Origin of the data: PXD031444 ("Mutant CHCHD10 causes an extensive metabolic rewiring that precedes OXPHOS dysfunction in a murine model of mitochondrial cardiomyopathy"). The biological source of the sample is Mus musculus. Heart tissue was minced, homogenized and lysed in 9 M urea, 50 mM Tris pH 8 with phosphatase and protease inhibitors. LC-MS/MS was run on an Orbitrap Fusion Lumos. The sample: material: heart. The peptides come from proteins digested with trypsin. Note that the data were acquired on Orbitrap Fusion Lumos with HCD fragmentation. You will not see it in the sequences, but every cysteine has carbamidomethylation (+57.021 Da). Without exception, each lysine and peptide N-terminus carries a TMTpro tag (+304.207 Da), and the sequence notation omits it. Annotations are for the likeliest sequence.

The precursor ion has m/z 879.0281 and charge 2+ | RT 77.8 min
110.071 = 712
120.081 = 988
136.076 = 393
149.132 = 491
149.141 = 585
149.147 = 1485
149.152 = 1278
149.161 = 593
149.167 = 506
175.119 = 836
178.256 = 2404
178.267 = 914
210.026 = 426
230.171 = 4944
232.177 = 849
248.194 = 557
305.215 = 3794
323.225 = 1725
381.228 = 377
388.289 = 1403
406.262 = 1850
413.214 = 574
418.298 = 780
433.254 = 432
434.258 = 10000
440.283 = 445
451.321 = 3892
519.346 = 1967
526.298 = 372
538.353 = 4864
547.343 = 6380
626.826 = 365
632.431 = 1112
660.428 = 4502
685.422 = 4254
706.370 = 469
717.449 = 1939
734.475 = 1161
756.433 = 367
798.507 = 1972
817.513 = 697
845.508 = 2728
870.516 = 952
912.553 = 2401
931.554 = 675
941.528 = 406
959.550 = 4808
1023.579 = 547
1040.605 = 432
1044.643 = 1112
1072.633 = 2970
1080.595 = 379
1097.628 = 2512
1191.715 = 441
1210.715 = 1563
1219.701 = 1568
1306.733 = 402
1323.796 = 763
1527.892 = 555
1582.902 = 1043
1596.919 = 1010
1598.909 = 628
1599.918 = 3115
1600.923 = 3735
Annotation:
434.258 → b1
547.343 → b2
538.353 → y2
959.550 → b6
660.428 → b3
685.422 → y3
451.321 → y1
305.215 → whole tag
1072.633 → b7
845.508 → b5
1097.628 → y7
912.553 → y5
798.507 → y4
519.346 → a2
717.449 → b4
406.262 → a1
1219.701 → b8
1210.715 → y8
632.431 → a3
1044.643 → a7
120.081 → imm. F
870.516 → p-NH3++
1323.796 → y9
817.513 → a5
931.554 → a6
413.214 → int. LGQN
1023.579 → y6-NH3
1191.715 → a8
1040.605 → y6
1306.733 → b9
1080.595 → y7-NH3
Proposed peptide: EILGQNLFSK (prob. 0.99)
Modified residues: only the fixed ones; Theoretical neutral mass: 1756.0380 Da; Error: +2.1 ppm; Intensity explained: 67%; Backbone bonds with an ion: 9 of 9; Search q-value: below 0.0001; Measured neutral mass: 1756.042 Da; Order not shown by the fragments: none